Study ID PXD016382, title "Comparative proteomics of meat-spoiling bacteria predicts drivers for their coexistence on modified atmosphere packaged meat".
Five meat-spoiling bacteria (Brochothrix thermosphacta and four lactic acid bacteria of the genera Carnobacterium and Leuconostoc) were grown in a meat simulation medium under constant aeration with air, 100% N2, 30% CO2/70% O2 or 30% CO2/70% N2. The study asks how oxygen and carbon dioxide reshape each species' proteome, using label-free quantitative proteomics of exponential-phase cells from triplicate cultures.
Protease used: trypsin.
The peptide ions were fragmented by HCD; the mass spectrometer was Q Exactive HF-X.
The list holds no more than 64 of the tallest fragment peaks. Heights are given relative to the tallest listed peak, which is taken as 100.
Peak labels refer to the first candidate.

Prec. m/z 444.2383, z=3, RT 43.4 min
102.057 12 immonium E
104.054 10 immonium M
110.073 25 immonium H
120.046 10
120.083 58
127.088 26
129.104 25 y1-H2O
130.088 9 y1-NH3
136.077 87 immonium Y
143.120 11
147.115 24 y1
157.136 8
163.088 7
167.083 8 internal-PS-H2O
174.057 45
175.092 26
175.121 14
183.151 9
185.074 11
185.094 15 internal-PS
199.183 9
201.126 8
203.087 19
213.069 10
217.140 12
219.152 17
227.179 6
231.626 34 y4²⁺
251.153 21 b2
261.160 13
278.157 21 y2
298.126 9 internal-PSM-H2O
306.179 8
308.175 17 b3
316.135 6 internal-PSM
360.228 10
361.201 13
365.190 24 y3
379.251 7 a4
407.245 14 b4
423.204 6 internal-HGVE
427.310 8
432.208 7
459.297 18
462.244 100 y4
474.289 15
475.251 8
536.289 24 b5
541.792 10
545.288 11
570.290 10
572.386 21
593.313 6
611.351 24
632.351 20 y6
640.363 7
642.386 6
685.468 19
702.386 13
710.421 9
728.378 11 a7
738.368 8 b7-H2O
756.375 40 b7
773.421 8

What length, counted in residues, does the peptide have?
A total of 12 residues.

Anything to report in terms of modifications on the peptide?
No, nothing to report.

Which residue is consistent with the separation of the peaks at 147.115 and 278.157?
Delta = 131.042; match: methionine (M) (residue mass 131.040).

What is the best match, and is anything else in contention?
LHGVEYGLPSMK
Confidence in the match: 0.99